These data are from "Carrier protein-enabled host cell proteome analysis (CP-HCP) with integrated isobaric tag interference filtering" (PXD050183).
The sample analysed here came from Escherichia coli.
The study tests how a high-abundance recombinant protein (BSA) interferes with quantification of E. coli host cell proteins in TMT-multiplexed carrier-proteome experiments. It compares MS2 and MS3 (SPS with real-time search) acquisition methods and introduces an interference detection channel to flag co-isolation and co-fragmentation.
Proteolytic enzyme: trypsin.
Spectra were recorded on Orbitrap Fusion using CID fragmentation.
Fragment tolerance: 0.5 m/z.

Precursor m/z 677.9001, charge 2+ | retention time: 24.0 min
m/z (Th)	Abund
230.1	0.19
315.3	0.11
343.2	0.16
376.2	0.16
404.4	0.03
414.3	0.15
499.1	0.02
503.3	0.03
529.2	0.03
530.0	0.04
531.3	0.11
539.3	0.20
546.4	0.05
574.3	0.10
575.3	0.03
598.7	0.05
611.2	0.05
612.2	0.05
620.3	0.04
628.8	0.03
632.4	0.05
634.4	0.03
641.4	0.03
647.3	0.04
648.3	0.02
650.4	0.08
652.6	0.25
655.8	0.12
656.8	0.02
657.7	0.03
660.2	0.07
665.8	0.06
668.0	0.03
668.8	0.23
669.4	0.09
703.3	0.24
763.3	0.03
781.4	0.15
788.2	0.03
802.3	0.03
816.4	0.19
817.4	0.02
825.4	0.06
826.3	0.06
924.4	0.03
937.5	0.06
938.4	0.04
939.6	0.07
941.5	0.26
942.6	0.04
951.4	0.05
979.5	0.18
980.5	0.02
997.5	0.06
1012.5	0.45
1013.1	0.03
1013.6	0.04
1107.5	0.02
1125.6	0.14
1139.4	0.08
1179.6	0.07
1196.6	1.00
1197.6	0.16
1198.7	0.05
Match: [+229.1629]-LAC[+57.0215]ELYK[+229.1629], 99%
Modified residues: a TMT 6/10/11-plex tag on the N-terminus, carbamidomethylation on C3 and a TMT 6/10/11-plex tag on K7; Chemical formula: C56[13C]8H105N11[15N]2O16S; Explained intensity: 48%; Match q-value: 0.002; Protein: Tryptophanase (tnaA, Q8XB34); Peptide ends: one end was not made by the enzyme; Order not shown by the fragments: none
Identified fragments: y1 at 376.2; y2 at 539.3; y3 at 652.6; y4 at 781.4; y5 at 941.5; y6 at 1012.5; b1 at 343.2; b2 at 414.3; b3 at 574.3; b4 at 703.3; b5 at 816.4; b6 at 979.5; y3-H2O at 634.4; y4-H2O at 763.3; y5-NH3 at 924.4; a1 at 315.3; a3 at 546.4; parent-H2O++ at 668.8; b3 isotope at 575.3; b5 isotope at 817.4; y5 isotope at 942.6; b6 isotope at 980.5